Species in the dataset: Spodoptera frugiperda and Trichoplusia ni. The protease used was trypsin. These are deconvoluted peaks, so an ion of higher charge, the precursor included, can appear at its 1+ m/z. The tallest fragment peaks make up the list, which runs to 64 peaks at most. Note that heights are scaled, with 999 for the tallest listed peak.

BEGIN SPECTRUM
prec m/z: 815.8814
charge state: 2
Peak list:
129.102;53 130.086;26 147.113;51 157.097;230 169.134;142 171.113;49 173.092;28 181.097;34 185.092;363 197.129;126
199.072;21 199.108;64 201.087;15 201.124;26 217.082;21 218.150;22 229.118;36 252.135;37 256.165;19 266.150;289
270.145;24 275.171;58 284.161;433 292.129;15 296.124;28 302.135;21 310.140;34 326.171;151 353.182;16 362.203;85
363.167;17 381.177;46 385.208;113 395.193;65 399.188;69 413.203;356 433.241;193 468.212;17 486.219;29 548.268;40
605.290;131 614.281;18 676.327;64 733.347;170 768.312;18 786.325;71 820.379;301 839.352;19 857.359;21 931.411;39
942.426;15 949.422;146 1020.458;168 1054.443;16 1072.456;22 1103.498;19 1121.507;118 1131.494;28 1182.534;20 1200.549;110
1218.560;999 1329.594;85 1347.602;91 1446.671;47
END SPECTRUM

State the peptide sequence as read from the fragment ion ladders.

A neutral mass of 1629.748 Da follows from the precursor at m/z 815.8814 with charge 2+.

We read the y series from the C-terminus, starting from water plus a proton (19.018):
y1 147.113: +128.095 = K
y2 218.150: +71.037 = A
y3 275.171: +57.021 = G
y4 362.203: +87.032 = S
y5 433.241: +71.038 = A
y6 548.268: +115.027 = D
y7 605.290: +57.022 = G
y8 676.327: +71.037 = A
y9 733.347: +57.020 = G
y10 820.379: +87.032 = S
y11 949.422: +129.043 = E
y12 1020.458: +71.036 = A
y13 1121.507: +101.049 = T
y14 1218.560: +97.053 = P
y15 1347.602: +129.042 = E
y16 1446.671: +99.069 = V
Taking the last y ion from MH+ leaves 184.08 = maybe P + S; order not shown

For the b series, read from the N-terminus and start from a proton (1.007):
b2 185.092: +184.085 = maybe P + S; order not shown
b3 284.161: +99.069 = V
b4 413.203: +129.042 = E

So far the sequence reads [184.085]VEPTAESGAGDASGAK, with masses in place of the unread parts.

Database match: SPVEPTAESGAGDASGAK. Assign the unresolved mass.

SP weighs 184.085, for the gap of 184.085.
Its calculated mass is 1629.748 Da, and the precursor gives 1629.748.

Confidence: confident
Fragment matches: 1218.560: y14 | 284.161: b3 | 185.092: b2 | 413.203: b4 | 820.379: y10 | 266.150: b3-H2O | 157.097: a2 | 433.241: y5 | 733.347: y9 | 1020.458: y12 | 326.171: int. PVE | 949.422: y11 | 169.134: int. PV-CO | 605.290: y7 | 197.129: int. PV | 1121.507: y13 | 385.208: a4 | 1200.549: y14-H2O | 1347.602: y15 | 1329.594: y15-H2O | 362.203: y4 | 399.188: int. EPTA | 395.193: b4-H2O | 676.327: y8 | 199.108: int. PT | 275.171: y3 | 129.102: y1-H2O | 147.113: y1 | 171.113: int. PT-CO | 1446.671: y16 | 548.268: y6 | 931.411: y11-H2O | 252.135: int. PTA-H2O | 229.118: int. VE | 181.097: int. PT-H2O | 486.219: int. PTAES | 173.092: int. TA | 130.086: y1-NH3 | 201.124: y2-NH3 | 270.145: int. PTA | 218.150: y2 | 302.135: int. TAE | 217.082: int. ES | 199.072: int. ES-H2O | 1103.498: y13-H2O | 256.165: a3 | 201.087: int. AE